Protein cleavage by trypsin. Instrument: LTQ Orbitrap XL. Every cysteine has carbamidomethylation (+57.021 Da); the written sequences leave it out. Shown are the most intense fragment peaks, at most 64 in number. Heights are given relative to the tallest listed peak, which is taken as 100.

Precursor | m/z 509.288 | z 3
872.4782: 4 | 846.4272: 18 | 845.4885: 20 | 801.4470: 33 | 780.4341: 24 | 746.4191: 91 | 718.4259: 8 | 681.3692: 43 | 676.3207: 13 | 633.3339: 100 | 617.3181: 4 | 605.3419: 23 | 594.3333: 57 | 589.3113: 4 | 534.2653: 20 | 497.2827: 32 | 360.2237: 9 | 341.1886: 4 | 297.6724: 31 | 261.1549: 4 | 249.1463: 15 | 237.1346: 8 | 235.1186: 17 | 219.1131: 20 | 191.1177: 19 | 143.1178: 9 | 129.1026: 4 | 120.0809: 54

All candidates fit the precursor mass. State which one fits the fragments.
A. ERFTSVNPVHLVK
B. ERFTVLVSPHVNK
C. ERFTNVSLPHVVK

Candidate B.

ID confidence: confident, 99%
Identified fragments: y2 = 261.1549; y3 = 360.2237; y4 = 497.2827; y4(2+) = 249.1463; y5 = 594.3333; y5(2+) = 297.6724; y6 = 681.3692; y6(2+) = 341.1886; y7 = 780.4341; b4 = 534.2653; b5 = 633.3339; b6 = 746.4191; b7 = 845.4885; y1-H2O = 129.1026; a5 = 605.3419; a6 = 718.4259; int(PH) = 235.1186; int(HV) = 237.1346; Imm-F = 120.0809